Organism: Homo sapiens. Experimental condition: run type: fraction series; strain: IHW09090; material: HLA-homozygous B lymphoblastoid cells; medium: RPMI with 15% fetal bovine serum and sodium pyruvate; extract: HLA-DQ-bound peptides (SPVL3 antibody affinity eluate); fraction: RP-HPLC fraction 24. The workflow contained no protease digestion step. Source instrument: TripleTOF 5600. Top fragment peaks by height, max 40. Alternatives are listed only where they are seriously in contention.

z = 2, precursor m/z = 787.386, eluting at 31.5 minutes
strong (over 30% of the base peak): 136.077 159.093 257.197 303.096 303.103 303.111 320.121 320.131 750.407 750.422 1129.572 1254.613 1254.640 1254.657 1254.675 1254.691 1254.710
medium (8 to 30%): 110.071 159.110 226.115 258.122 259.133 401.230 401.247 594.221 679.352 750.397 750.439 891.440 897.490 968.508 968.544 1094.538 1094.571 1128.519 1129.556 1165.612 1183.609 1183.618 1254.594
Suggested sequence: LLSDLHAFAGSAAWD
P(correct): 0.90
Elemental formula: C72H104N18O22
Calculated monoisotopic mass: 1572.7573 Da
Matched intensity: 31%
Bond coverage: 5 of 14
Source protein: Protein tyrosine phosphatase receptor type C-associated protein (PTPRCAP, Q14761)
Protein positions: 176-190
Taxon: Homo sapiens
Residues whose order the peaks leave open: L1-A7, G10-A12, W14-D15
Fragment annotation: 110.071 (imm. H), 159.093 (imm. W), 320.121 (y(2)), 750.407 (b(7)), 897.490 (b(8)), 968.508 (b(9)), 1094.571 (b(11)-H2O), 1165.612 (b(12)-H2O), 1183.609 (b(12)), 1254.640 (b(13))